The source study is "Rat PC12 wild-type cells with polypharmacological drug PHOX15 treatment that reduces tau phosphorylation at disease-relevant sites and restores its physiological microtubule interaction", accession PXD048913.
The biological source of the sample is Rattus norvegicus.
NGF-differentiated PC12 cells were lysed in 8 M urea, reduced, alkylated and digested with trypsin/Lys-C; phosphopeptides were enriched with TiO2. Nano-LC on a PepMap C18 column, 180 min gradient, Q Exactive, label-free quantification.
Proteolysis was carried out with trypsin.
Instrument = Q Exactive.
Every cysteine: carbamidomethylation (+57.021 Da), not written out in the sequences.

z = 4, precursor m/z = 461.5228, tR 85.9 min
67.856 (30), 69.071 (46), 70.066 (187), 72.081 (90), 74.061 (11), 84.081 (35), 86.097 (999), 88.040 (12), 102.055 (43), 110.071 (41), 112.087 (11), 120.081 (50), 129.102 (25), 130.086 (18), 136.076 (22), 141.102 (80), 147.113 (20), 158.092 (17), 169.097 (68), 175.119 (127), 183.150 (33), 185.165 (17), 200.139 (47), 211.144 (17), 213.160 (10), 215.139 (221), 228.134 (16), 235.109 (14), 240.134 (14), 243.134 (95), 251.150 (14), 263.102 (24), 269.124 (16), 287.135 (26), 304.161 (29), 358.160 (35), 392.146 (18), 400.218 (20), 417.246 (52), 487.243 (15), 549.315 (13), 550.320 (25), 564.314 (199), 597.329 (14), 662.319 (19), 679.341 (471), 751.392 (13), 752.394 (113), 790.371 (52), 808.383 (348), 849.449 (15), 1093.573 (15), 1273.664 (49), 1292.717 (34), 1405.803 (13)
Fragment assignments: 175.119 [y1 +R] | 597.329 [y11++] | 1292.717 [y12 +V] | 1405.803 [y13 +I] | 228.134 [b2 +NL] | 158.092 [y1-NH3] | 200.139 [a2] | 70.066 [Imm-P] | 72.081 [Imm-V] | 86.097 [Imm-L/I] | 110.071 [Imm-H] | 112.087 [Imm-R-NH3]
Peptide call: NLLPIVVQHVAGSSRPR - fairly confident
Modifications: none | Calculated monoisotopic mass: 1842.0588 Da | Intensity explained: 39% | From protein: Myb-binding protein 1A (Mybbp1a, O35821)
Probable co-eluting peptide: IEDFLER/2 at m/z 461.24, with 243.134 [b2] | 304.161 [y2] | 358.160 [b3] | 417.246 [y3] | 564.314 [y4] | 679.341 [y5] | 808.383 [y6]